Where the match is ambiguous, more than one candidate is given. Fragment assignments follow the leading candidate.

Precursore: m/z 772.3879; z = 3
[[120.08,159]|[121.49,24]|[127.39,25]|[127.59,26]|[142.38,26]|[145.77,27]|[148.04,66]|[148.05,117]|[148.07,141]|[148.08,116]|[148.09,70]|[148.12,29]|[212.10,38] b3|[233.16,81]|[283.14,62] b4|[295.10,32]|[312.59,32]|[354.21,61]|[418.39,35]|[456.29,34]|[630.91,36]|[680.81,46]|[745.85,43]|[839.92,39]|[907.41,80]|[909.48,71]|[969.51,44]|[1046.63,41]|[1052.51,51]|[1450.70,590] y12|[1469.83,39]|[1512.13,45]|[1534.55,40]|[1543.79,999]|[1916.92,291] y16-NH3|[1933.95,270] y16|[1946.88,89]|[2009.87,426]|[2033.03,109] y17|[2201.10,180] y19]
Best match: GGPAVQQNIPSNLLQDHENQR
Confidence: high, 90%
Molecular formula: C96H155N33O34
Calculated mass: 2314.1414 Da
Precursor mass error: +0.2 ppm
Backbone bonds with an ion: 5 of 20
Protein match: Actin nucleation-promoting factor WAS (Was, P70315)
Protein positions: 16-36
Measured neutral mass: 2314.142 Da
Residues whose order the peaks leave open: Q6-I9, P10-R21

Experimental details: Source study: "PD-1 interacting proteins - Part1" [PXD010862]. The sample is from Mus musculus. Conditions of this sample: material: CD4+ effector T cells; extract: Strep-Tactin affinity purification of PD-1 complexes. For digestion, trypsin was used. These spectra were measured on Orbitrap Fusion Lumos. Fragment m/z values are singly charged equivalents where a charge could be assigned, and as recorded otherwise.